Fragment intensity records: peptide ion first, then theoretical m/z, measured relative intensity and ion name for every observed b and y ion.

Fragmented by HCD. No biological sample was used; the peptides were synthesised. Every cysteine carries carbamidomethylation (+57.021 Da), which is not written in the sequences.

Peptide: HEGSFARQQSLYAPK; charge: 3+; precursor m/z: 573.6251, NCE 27
147.113,0.050 y1
244.166,0.640 y2
267.109,0.400 b2
315.203,0.100 y3
393.188,0.040 b7^2
411.162,0.020 b4
478.266,0.030 y4
521.247,0.020 b9^2
564.763,0.170 b10^2
621.305,0.280 b11^2
654.857,0.030 y11^2
678.382,0.010 y6
698.373,0.060 y12^2
702.836,0.520 b12^2
726.883,1.000 y13^2
738.355,0.830 b13^2
791.405,0.680 y14^2

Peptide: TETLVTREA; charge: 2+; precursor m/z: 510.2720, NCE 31
231.098,0.460 b2
332.145,0.160 b3
375.199,0.060 y3
476.246,0.390 y4
575.315,0.700 y5
688.399,0.400 y6
789.446,1.000 y7
801.446,0.010 b7
918.489,0.030 y8

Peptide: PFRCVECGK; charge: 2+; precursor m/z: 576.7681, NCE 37
147.113,0.380 y1
204.134,0.740 y2
245.128,0.090 b2
281.134,0.050 b4^2
330.668,0.090 b5^2
364.165,0.730 y3
395.189,0.210 b6^2
401.230,0.230 b3
454.707,0.020 y7^2
475.205,0.220 b7^2
493.208,0.150 y4
503.715,0.020 b8^2
528.242,0.130 y8^2
561.260,0.200 b4
592.276,0.040 y5
660.329,0.250 b5
752.307,0.100 y6
789.371,1.000 b6
908.408,0.150 y7
949.402,0.100 b7
1006.423,0.230 b8
1055.476,0.230 y8

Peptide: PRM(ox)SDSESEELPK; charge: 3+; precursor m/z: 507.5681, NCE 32
147.113,0.110 y1
201.102,0.030 b3^2
244.166,1.000 y2
244.618,0.050 b4^2
254.161,0.090 b2
302.131,0.430 b5^2
345.647,0.180 b6^2
351.687,0.050 y6^2
357.250,0.140 y3
410.169,0.110 b7^2
453.685,0.060 b8^2
486.292,0.220 y4
488.229,0.080 b4
518.206,0.050 b9^2
582.727,0.050 b10^2
603.255,0.340 b5
615.335,0.190 y5
690.288,0.270 b6
702.367,0.700 y6
712.322,0.020 y12^2
819.330,0.160 b7
831.409,0.100 y7
906.362,0.030 b8
918.441,0.110 y8
1035.405,0.040 b9
1164.447,0.030 b10

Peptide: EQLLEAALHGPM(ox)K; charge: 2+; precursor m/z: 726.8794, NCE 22
147.113,0.070 y1
258.108,0.493 b2
371.193,0.563 b3
391.201,0.239 y3
448.222,0.718 y4
484.277,0.268 b4
541.787,0.141 y10^2
585.281,0.507 y5
598.329,0.465 y11^2
613.319,0.211 b5
653.827,0.056 b12^2
662.358,0.197 y12^2
684.356,0.127 b6
698.365,0.310 y6
755.393,0.155 b7
769.403,0.451 y7
840.440,0.690 y8
868.477,0.211 b8
969.482,1.000 y9
1005.536,0.465 b9
1062.558,0.169 b10
1082.566,0.563 y10
1195.650,0.394 y11
1306.646,0.042 b12

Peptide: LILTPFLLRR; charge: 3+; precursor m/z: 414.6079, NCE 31
175.119,0.170 y1
227.175,0.140 b2
331.220,0.010 y2
352.732,0.020 y5^2
401.258,0.830 y6^2
444.304,0.030 y3
451.782,0.300 y7^2
508.324,1.000 y8^2
557.388,0.040 y4
564.866,0.240 y9^2
704.457,0.030 y5
801.509,0.150 y6
902.557,0.020 y7

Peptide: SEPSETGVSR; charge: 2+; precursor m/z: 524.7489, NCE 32
175.119,0.010 y1
217.082,0.130 b2
262.151,0.020 y2
314.135,0.030 b3
416.712,1.000 y8^2
418.241,0.080 y4
519.289,0.140 y5
648.331,0.160 y6
735.363,0.300 y7
832.416,0.500 y8

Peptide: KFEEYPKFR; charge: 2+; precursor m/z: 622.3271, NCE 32
175.119,0.130 y1
274.171,0.010 y4^2
276.171,0.110 b2
322.187,0.040 y2
355.703,0.020 y5^2
405.213,0.060 b3
420.224,0.010 y6^2
450.282,0.030 y3
484.745,0.070 y7^2
534.256,0.040 b4
547.335,0.550 y4
558.280,0.170 y8^2
697.319,0.060 b5
710.398,0.460 y5
794.372,0.010 b6
839.441,0.400 y6
922.467,0.010 b7
968.484,1.000 y7
1069.535,0.020 b8
1115.552,0.890 y8

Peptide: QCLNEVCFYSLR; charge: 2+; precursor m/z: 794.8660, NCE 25
175.119,0.100 y1
288.203,0.070 y2
289.096,0.300 b2
375.235,0.300 y3
402.181,0.110 b3
516.224,0.030 b4
538.298,0.260 y4
594.279,0.020 y9^2
645.266,0.060 b5
650.821,0.040 y10^2
685.367,0.280 y5
730.837,0.060 y11^2
744.334,0.050 b6
845.397,1.000 y6
904.365,0.010 b7
944.466,0.580 y7
1073.508,0.290 y8
1187.551,0.500 y9
1300.635,0.380 y10
1460.666,0.030 y11